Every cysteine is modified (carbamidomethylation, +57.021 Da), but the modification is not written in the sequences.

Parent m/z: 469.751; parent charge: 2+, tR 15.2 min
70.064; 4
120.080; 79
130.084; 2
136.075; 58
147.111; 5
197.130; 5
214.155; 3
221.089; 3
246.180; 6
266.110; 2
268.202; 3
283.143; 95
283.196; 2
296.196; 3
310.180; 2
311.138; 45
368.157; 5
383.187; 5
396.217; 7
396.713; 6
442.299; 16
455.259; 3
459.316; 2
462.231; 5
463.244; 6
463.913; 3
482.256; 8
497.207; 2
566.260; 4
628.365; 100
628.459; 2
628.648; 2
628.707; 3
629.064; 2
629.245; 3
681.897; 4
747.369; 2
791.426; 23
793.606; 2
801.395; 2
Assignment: FYGEPVVK [99%]
Elemental formula: C46H67N9O12; Calculated monoisotopic mass: 937.4909 Da; Observed mass: 937.487 Da
Marked peaks:
immonium P: 70.064
immonium F: 120.080
y1-NH3: 130.084
immonium Y: 136.075
y1: 147.111
internal YG: 221.089
y2: 246.180
a2: 283.143
internal PVV: 296.196
b2: 311.138
b3: 368.157
y7^2: 396.217
y4: 442.299
b4: 497.207
y6: 628.365
y7: 791.426

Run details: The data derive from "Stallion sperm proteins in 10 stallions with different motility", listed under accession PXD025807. The sample was taken from Equus caballus. Sample conditions: material: spermatozoa; method: reversed-phase UHPLC, positive ESI, Q-TOF, auto MS/MS, label-free. Digestion protease: trypsin. Fragmentation mode: CID.